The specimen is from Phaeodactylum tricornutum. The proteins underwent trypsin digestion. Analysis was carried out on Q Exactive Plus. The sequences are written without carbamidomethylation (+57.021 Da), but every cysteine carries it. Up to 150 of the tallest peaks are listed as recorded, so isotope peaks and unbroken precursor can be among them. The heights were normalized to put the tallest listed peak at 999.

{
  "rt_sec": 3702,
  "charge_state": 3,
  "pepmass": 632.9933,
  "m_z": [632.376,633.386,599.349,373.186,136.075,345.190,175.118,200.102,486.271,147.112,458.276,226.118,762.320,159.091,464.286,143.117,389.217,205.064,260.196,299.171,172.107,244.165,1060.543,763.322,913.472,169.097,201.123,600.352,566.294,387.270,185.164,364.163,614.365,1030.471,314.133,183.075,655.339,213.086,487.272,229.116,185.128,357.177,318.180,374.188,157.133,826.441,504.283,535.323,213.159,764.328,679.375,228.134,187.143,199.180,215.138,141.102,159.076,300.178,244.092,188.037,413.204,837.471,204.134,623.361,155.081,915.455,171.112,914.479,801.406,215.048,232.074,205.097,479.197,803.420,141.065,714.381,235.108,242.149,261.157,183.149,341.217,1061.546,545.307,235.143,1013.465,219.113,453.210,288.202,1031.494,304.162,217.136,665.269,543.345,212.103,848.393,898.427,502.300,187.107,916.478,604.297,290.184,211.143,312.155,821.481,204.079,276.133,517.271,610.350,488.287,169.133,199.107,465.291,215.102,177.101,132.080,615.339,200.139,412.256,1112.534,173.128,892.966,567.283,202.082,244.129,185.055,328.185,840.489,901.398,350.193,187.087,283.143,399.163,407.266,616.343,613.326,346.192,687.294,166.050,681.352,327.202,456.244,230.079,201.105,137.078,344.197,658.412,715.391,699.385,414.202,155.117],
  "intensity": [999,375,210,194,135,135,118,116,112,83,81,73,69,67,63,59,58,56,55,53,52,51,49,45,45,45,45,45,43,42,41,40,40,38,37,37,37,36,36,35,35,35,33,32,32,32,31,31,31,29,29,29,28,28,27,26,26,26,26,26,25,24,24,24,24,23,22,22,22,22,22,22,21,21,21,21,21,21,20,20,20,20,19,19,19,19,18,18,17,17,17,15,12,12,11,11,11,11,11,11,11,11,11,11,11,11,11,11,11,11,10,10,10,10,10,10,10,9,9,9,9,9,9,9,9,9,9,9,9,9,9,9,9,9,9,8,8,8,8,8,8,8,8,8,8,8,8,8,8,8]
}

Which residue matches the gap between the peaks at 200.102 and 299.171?
The peaks are 99.069 apart, matching valine (V) with residue mass 99.068.

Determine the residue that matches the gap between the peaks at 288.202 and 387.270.
The two peaks differ by 99.068; this matches valine (V), residue mass 99.068.

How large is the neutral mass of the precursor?
The neutral mass is 1895.958 Da, from (m/z − 1.00728) × 3.

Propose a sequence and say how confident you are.
1. AQVLQDIVDNSDPDVLR 0.99

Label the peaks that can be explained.
599.349,y5
175.118,y1
200.102,b2
299.171,b3
172.107,a2
913.472,y16 2+
600.352,y5 isotope
387.270,y3
1030.471,y9
183.075,b2-NH3
655.339,b6
357.177,internal LQD
300.178,y5 2+
915.455,y8
801.406,y7
714.381,y6
341.217,internal QVL
288.202,y2
898.427,y8-NH3
502.300,y4
312.155,internal PDV
412.256,b4
328.185,internal DIV
456.244,internal VLQD
201.105,b2 isotope
715.391,y6 isotope

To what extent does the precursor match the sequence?
Calculated m/z 632.9936 implies an error of -0.4 ppm.

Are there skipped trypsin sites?
There are none.

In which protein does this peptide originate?
SWIRM domain-containing protein (PTTT1_LOCUS28232, A0A8J9S944), residues 559 to 575.